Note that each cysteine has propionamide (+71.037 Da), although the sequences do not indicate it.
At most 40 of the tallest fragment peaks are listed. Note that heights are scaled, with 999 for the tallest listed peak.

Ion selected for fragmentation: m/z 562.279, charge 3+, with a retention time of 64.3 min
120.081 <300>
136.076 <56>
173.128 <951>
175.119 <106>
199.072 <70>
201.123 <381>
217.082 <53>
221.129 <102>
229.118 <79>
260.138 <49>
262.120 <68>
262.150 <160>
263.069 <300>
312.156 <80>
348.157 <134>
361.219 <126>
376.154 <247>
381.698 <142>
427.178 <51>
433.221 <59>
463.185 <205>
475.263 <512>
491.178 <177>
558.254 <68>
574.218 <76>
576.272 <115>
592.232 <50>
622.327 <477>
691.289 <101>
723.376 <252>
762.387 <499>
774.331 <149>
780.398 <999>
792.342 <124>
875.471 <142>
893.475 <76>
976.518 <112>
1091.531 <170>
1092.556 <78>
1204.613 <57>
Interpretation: TVM(ox)DIDTLGTFNVSR, 0.99
Modified residues: oxidation on M3; Chemical formula: C71H117N19O26S; Explained intensity: 90%; Backbone bonds with an ion: 13 of 14; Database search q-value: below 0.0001; Source protein: Peroxisomal 2,4-dienoyl-CoA reductase [(3E)-enoyl-CoA-producing] (DECR2, Q3ZBW6); Position in protein: 132-146; Species: Bos taurus; Order taken from the database: T1-V2
Peak assignments:
120.08  F immonium
173.13  a2
175.12  y1
199.07  int DT-H2O
201.12  b2
217.08  int DT
229.12  int DI
262.12  int FN
262.15  y2
263.07  int M(ox)D
348.16  b3
361.22  y3
376.15  int M(ox)DI
381.70  y7-H2O 2+
463.19  b4
475.26  y4
491.18  int M(ox)DID
558.25  b5-H2O
576.27  b5
622.33  y5
691.29  b6
723.38  y6
762.39  y7-H2O
774.33  b7-H2O
780.40  y7
792.34  b7
875.47  y8-H2O
893.48  y8
976.52  y9-H2O

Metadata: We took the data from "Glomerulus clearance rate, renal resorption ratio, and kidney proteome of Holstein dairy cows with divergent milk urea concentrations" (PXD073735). This one is from Bos taurus. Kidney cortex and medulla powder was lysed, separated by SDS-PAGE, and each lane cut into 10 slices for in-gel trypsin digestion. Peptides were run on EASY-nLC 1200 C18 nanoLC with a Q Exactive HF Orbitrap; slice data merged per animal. Conditions of this sample: strain: German Holstein; material: kidney cortex and medulla; medium: total mixed ration, 15% crude protein. Cleaved with trypsin. Data acquired on Q Exactive HF.